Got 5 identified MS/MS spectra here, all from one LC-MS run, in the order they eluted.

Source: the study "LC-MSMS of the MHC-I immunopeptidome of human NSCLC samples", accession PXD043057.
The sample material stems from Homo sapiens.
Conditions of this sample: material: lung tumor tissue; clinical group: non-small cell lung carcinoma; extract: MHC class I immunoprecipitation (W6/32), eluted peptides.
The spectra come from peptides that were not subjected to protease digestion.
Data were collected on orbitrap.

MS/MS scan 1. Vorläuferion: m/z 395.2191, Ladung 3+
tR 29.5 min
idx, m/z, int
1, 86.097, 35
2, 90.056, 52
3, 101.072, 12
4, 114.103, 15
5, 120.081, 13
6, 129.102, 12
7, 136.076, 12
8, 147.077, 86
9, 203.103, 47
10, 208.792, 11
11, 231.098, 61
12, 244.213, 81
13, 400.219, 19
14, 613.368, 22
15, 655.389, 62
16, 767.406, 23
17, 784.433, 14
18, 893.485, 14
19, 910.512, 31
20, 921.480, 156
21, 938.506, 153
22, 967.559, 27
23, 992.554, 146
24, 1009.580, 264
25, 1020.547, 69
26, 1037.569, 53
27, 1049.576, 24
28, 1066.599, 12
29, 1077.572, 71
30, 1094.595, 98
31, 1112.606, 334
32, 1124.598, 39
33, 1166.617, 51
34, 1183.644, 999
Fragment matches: 1183.644 precursor, 1009.580 a8, 921.480 b7-NH3, 938.506 b7, 1094.595 b9, 147.077 y2, 1077.572 b9-NH3, 1020.547 b8-NH3, 655.389 b4, 1037.569 b8, 90.056 y1, 910.512 a7, 767.406 b5-NH3, 400.219 y5, 784.433 b5, 1066.599 a9
Shortlist:
  RRWREPGVGA (very high, 99%)
Taxon: Homo sapiens

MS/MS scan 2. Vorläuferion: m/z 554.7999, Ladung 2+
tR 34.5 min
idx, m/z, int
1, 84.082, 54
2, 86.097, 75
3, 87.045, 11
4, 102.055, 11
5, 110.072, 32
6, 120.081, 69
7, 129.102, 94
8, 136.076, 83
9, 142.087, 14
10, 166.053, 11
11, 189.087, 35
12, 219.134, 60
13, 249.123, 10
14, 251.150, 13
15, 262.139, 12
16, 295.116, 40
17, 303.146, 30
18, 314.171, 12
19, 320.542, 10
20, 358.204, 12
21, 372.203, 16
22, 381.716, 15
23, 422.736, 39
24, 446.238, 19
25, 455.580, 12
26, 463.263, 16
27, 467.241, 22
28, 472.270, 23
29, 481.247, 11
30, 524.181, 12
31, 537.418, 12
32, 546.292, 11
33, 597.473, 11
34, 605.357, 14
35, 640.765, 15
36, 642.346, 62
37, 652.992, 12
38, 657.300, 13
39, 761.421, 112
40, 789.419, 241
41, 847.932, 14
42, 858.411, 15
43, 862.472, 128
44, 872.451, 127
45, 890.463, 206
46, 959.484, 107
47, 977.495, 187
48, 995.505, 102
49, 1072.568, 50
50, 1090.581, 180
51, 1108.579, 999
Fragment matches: 789.419 b6, 890.463 b7, 977.495 b8, 862.472 a7, 872.451 b7-H2O, 761.421 a6, 959.484 b8-H2O, 136.076 Y immonium, 86.097 L/I immonium, 120.081 F immonium, 642.346 b5, 219.134 y2, 84.082 K-NH3 immonium, 110.072 H immonium, 303.146 b2-NH3
Shortlist:
  YRKGHFTSL (very high, 99%)
Taxon: Homo sapiens

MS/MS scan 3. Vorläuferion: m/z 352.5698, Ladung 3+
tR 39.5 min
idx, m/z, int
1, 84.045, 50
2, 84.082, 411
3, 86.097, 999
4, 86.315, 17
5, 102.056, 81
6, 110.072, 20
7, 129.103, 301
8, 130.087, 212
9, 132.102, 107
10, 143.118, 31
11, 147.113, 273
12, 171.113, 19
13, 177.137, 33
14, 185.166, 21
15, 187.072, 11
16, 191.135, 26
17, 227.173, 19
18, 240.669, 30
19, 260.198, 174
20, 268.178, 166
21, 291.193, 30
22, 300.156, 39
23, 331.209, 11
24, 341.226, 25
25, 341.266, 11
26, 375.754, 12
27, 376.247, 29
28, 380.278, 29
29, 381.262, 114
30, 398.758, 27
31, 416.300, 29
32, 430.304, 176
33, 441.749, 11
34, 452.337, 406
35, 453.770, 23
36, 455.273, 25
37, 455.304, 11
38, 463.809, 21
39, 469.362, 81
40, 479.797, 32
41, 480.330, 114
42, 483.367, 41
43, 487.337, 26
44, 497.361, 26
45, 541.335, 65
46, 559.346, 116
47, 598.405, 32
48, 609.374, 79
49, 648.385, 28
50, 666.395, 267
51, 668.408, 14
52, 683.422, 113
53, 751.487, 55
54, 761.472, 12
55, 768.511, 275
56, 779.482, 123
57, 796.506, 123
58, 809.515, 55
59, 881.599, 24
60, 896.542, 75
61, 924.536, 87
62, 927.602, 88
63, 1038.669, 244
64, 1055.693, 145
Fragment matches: 86.097 L/I immonium, 84.082 K-NH3 immonium, 129.103 y1-H2O, 768.511 a7, 147.113 y1, 666.395 b6-NH3, 130.087 y1-NH3, 430.304 y4, 260.198 y2, 268.178 b2-NH3, 1055.693 precursor, 779.482 b7-NH3, 796.506 b7, 559.346 y5, 480.330 b4-NH3, 381.262 b3-NH3, 683.422 b6, 927.602 y8, 102.056 E immonium, 469.362 a4, 609.374 b5-NH3, 541.335 y5-H2O, 84.045 E-H2O immonium, 300.156 int EGI, 143.118 int GI-CO, 240.669 b4-NH3 2+, 380.278 b3-H2O, 398.758 b7 2+, 191.135 b3-NH3 2+, 497.361 b4, 171.113 int GI, 187.072 int EG, 455.304 b8 2+
Shortlist:
  KRIVEGILK (very high, 99%)
Taxon: Homo sapiens

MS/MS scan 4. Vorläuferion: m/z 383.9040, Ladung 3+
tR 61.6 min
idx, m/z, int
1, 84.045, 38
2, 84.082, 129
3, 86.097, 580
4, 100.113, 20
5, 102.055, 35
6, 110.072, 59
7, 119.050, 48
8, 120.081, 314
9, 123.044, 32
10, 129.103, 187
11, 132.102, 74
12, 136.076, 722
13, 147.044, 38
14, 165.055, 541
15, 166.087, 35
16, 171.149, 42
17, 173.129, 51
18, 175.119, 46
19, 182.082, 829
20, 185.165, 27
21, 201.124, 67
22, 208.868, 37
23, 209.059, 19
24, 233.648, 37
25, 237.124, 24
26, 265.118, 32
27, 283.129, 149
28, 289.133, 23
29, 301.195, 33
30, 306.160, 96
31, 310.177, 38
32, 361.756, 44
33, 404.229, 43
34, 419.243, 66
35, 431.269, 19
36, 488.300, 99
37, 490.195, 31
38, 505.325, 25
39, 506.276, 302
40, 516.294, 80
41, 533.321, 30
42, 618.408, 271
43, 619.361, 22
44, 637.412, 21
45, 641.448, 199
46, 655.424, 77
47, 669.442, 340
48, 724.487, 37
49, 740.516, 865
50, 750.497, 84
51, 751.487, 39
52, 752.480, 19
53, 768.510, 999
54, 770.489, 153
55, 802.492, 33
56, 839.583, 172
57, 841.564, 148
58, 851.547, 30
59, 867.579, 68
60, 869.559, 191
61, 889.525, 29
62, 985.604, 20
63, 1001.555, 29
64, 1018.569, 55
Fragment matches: 768.510 b7, 740.516 a7, 182.082 y1, 136.076 Y immonium, 86.097 L/I immonium, 669.442 b6, 641.448 a6, 839.583 a8, 283.129 y2, 84.082 K-NH3 immonium, 750.497 b7-H2O, 867.579 b8, 201.124 int VT, 173.129 int VT-CO, 751.487 b7-NH3, 265.118 y2-H2O
Shortlist:
  KRLGTLVVTY (high, 90%)
Taxon: Homo sapiens

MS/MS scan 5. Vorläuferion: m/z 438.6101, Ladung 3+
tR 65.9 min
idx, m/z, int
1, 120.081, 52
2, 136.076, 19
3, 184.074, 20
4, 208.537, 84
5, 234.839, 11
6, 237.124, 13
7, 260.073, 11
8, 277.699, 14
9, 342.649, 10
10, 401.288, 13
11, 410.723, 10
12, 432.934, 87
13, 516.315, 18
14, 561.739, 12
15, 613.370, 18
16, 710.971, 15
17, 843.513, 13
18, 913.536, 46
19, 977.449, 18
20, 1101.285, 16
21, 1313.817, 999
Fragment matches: 1313.817 precursor, 432.934 precursor-NH3 3+, 120.081 F immonium, 913.536 b7, 516.315 y4, 613.370 y5, 277.699 b4 2+, 401.288 y3
Shortlist:
  KRIRFPDILR (high, 90%)
Taxon: Homo sapiens